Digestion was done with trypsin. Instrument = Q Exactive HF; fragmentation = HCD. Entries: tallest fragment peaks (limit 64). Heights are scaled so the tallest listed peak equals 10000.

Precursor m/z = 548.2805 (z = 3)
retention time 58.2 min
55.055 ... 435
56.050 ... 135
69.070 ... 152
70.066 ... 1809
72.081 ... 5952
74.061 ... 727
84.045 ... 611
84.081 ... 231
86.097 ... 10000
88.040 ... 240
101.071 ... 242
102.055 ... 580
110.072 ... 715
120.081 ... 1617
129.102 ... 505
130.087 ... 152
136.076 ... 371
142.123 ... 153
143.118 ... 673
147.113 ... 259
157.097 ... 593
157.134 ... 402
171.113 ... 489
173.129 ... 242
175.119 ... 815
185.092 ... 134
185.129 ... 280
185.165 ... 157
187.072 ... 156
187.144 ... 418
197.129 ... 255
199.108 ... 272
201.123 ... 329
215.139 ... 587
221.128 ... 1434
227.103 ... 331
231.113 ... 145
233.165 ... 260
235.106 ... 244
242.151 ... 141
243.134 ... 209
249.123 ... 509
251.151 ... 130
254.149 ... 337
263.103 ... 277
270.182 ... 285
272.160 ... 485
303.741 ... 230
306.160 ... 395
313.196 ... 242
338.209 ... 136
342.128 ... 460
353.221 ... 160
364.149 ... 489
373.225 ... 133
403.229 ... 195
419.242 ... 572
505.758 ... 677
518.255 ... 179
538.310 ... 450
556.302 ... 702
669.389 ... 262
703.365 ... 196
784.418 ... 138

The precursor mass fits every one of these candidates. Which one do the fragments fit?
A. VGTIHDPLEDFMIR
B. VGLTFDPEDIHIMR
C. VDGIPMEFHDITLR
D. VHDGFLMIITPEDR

VGLTFDPEDIHIMR (B).

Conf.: 0.99
Peak identities: 175.12: y1, 306.16: y2, 419.24: y3, 556.30: y4, 669.39: y5, 784.42: y6, 505.76: y8++, 157.10: b2, 270.18: b3, 353.22: b4-H2O, 129.10: a2, 143.12: int GL-CO, 171.11: int GL, 187.14: int LT-CO, 197.13: int LT-H2O, 199.11: int PE-CO, 215.14: int LT, 221.13: int TF-CO, 227.10: int PE, 231.11: int TF-H2O, 235.11: int FD-CO, 249.12: int TF, 251.15: int IH, 254.15: int GLT-H2O, 263.10: int FD, 272.16: int GLT, 342.13: int DPE, 364.15: int TFD, 70.07: imm P, 72.08: imm V, 74.06: imm T, 84.05: imm E-H2O, 86.10: imm L/I, 88.04: imm D, 102.06: imm E, 110.07: imm H, 120.08: imm F